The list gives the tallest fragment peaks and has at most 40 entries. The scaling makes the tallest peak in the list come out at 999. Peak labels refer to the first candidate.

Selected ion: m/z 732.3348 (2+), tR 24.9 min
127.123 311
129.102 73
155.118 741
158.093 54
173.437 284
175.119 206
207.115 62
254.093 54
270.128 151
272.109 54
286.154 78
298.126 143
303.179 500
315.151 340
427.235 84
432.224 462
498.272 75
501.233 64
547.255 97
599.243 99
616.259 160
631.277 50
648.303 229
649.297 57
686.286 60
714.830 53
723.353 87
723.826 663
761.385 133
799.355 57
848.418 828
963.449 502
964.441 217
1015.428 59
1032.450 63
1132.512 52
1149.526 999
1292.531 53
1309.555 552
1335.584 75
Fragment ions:
  175.119 y1 +R
  303.179 y2 +Q
  432.224 y3 +E
  547.255 y4 +D
  648.303 y5 +T
  761.385 y6 +L
  848.418 y7 +S
  963.449 y8 +D
  1149.526 y9 +W
  1309.555 y10 +C[Carbamidomethyl]
  155.118 b1 +[Delta:H(2)C(2)]-K
  315.151 b2 +C[Carbamidomethyl]
  501.233 b3 +W
  616.259 b4 +D
  1032.450 b8
  158.093 y1-NH3
  286.154 y2-NH3
  631.277 y5-NH3
  1132.512 y9-NH3
  1292.531 y10-NH3
  298.126 b2-NH3
  799.355 b6-NH3
  1015.428 b8-NH3
  127.123 a1
  723.826 precursor-NH3 2+
Candidate sequences:
1) [Delta:H(2)C(2)]-KC[Carbamidomethyl]WDSLTDEQR: highly likely, 90%
Mods: an acetaldehyde adduct on the N-terminus and carbamidomethylation on C2
Bond coverage: 10 of 10
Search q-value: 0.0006
Residues whose order the peaks leave open: none

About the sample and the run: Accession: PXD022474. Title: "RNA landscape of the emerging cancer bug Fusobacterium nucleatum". The sample comes from Fusobacterium nucleatum subsp. nucleatum ATCC 23726. Enzymatic digestion was performed using trypsin. Spectra were recorded on Orbitrap Fusion using HCD fragmentation.